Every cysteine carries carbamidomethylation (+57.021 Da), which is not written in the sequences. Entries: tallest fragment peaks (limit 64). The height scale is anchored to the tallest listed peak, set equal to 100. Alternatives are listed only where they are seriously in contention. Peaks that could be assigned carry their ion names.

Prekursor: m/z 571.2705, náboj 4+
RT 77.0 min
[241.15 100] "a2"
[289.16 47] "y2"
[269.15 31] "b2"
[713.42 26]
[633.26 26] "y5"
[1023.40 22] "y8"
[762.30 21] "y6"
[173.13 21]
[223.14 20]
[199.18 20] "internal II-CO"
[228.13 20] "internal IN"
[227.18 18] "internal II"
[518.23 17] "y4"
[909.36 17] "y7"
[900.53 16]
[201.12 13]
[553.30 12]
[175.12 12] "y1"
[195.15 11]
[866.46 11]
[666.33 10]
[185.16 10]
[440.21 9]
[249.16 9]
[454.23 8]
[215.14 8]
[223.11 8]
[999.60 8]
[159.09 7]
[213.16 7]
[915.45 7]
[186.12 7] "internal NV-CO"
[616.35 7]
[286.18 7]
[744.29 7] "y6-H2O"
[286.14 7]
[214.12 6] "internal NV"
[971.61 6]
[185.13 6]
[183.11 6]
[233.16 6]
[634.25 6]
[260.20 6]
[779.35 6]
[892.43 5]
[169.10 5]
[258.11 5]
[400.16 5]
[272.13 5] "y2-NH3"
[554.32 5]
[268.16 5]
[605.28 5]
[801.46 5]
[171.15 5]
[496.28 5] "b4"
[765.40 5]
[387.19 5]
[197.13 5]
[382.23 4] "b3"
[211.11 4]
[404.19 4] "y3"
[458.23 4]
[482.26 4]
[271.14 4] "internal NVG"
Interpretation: (+26)-EIINVGHSFHVNFEDNDNR - highly likely
PTMs: an acetaldehyde adduct on the N-terminus; Explained intensity: 52%; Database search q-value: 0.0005; Protein match: Carbonic anhydrase 1 (CA1, P00915); Location: 59-77; Protein's organism: Homo sapiens; Neutral mass: 2281.053 Da

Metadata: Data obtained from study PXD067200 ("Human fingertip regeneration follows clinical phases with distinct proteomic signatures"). In terms of species, the sample is from Homo sapiens. Experimental condition: material: wound fluid; clinical group: fingertip amputation wound; treatment: silicone finger cap. The protein sample was treated with trypsin for digestion. Instrument for these spectra: Q Exactive HF.